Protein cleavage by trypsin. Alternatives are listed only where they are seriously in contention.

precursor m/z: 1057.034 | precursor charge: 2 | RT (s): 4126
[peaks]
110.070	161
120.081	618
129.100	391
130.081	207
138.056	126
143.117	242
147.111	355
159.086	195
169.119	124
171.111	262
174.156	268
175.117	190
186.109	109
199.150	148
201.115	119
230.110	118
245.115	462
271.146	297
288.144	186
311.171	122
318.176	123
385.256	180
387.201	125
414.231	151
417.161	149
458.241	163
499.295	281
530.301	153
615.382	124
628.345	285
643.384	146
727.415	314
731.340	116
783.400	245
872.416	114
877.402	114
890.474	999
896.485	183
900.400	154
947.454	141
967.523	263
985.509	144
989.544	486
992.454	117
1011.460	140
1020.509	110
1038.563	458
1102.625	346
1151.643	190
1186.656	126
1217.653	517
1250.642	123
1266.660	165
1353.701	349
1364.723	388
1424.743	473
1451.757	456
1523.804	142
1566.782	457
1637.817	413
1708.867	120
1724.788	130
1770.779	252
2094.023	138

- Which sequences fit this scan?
  AVFSAADSFDLVYVENPIR, probability 99%

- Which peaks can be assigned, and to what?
  y7 at 890.474, immonium F at 120.081, y10 at 1217.653, y8 at 989.544, y13 at 1566.782, y12 at 1451.757, y14 at 1637.817, y11 at 1364.723, y9 at 1102.625, y6 at 727.415, y5 at 628.345, y4 at 499.295, b2 at 171.111, a2 at 143.117, y1 at 175.117, y3 at 385.256, b5-H2O at 458.241, b4-H2O at 387.201, b3 at 318.176, y15 at 1708.867, b8-H2O at 731.340